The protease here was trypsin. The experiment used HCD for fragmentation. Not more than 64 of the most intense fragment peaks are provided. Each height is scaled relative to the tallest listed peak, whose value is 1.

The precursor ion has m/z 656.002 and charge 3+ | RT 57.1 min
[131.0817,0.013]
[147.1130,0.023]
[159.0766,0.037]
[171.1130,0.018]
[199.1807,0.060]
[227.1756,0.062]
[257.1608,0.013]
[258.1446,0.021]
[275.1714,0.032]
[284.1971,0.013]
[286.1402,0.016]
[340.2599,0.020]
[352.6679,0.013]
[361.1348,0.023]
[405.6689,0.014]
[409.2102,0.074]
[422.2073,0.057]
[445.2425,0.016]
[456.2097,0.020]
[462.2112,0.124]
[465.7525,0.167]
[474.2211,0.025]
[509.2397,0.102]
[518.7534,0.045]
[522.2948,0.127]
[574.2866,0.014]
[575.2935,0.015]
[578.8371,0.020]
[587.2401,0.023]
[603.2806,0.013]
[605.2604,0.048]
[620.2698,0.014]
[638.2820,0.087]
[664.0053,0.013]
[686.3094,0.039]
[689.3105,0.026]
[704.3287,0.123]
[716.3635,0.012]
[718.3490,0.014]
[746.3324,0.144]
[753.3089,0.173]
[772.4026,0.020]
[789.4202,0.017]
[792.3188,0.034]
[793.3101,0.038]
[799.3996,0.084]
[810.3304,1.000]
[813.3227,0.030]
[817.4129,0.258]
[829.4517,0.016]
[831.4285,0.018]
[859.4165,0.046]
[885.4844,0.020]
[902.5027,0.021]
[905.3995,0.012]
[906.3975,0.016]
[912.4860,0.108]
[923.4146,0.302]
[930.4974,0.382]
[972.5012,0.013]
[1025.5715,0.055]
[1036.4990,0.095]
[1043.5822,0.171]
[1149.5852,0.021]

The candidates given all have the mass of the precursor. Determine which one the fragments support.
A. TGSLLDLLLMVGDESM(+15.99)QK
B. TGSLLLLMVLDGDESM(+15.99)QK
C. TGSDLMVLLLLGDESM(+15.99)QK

Option: C; peptide: TGSDLMVLLLLGDESM(+15.99)QK.

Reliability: 99%
Assigned peaks:
- 131.0817: a2
- 147.1130: y1
- 159.0766: b2
- 171.1130: int(LG)
- 199.1807: int(LL-CO)
- 227.1756: int(LL)
- 257.1608: y2-H2O
- 258.1446: y2-NH3
- 275.1714: y2
- 284.1971: int(LLG)
- 286.1402: int(LGD)
- 340.2599: int(LLL)
- 361.1348: b4
- 405.6689: y7²⁺
- 422.2073: y3
- 445.2425: y4-CH4SO
- 456.2097: b5-H2O
- 462.2112: y8²⁺
- 474.2211: b5
- 509.2397: y4
- 518.7534: y9²⁺
- 574.2866: y5-CH4SO
- 575.2935: y10²⁺
- 605.2604: b6
- 620.2698: y5-H2O
- 638.2820: y5
- 689.3105: y6-CH4SO
- 704.3287: b7
- 746.3324: y7-CH4SO
- 753.3089: y6
- 789.4202: a8
- 792.3188: y7-H2O
- 793.3101: y7-NH3
- 799.3996: b8-H2O
- 810.3304: y7
- 817.4129: b8
- 859.4165: y8-CH4SO
- 902.5027: a9
- 905.3995: y8-H2O
- 912.4860: b9-H2O
- 923.4146: y8
- 930.4974: b9
- 972.5012: y9-CH4SO
- 1025.5715: b10-H2O
- 1036.4990: y9
- 1043.5822: b10
- 1149.5852: y10